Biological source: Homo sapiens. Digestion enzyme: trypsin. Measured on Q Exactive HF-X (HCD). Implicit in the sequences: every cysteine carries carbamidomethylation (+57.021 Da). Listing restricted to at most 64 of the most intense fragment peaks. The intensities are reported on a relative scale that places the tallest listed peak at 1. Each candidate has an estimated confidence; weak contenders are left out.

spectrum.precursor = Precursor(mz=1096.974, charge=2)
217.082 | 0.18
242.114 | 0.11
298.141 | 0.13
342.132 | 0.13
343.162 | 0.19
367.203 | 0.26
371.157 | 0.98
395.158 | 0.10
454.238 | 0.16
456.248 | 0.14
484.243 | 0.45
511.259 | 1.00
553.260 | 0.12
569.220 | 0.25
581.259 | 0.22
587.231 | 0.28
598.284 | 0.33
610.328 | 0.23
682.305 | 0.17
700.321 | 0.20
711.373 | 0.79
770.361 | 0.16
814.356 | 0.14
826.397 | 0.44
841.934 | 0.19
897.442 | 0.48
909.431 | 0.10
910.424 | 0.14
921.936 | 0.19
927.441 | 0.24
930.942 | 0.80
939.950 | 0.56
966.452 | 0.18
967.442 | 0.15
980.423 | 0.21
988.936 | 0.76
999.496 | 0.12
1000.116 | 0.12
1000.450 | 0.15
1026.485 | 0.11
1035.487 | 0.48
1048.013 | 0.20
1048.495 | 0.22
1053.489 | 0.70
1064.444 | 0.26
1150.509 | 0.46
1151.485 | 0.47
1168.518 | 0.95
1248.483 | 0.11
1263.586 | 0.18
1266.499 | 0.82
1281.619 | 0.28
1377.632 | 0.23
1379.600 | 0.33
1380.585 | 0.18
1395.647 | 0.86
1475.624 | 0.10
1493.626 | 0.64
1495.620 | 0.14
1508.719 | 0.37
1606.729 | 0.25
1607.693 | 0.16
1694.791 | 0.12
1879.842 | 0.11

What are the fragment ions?
367.20 y_3 +GER(+6); 454.24 y_4 +S; 511.26 y_5 +G; 610.33 y_6 +V; 711.37 y_7 +T; 897.44 y_9 +GE; 1064.44 y_10 +S(ph); 1151.49 y_11 +S; 1266.50 y_12 +D; 1379.60 y_13 +I; 1493.63 y_14 +N; 1606.73 y_15 +I; 988.94 y_19++; 217.08 b_2 +SE; 587.23 b_6; 700.32 b_7 +I; 814.36 b_8 +N; 927.44 b_9 +I; 966.45 y_10-H3PO4; 1053.49 y_11-H3PO4; 1168.52 y_12-H3PO4; 1248.48 y_12-H2O; 1281.62 y_13-H3PO4; 1395.65 y_14-H3PO4; 1475.62 y_14-H2O; 1508.72 y_15-H3PO4; 1694.79 y_17-H3PO4; 939.95 y_19-H3PO4++; 980.42 y_19-NH3++; 569.22 b_6-H2O; 682.31 b_7-H2O; 909.43 b_9-H2O; 910.42 b_9-NH3; 242.11 int PSG; 343.16 int NID; 371.16 int EPSG; 456.25 int INID; 484.24 int PSGEI; 598.28 int PSGEIN

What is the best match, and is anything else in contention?
1. SEPSGEINIDSS(ph)GETVGSGER(+6) (98%)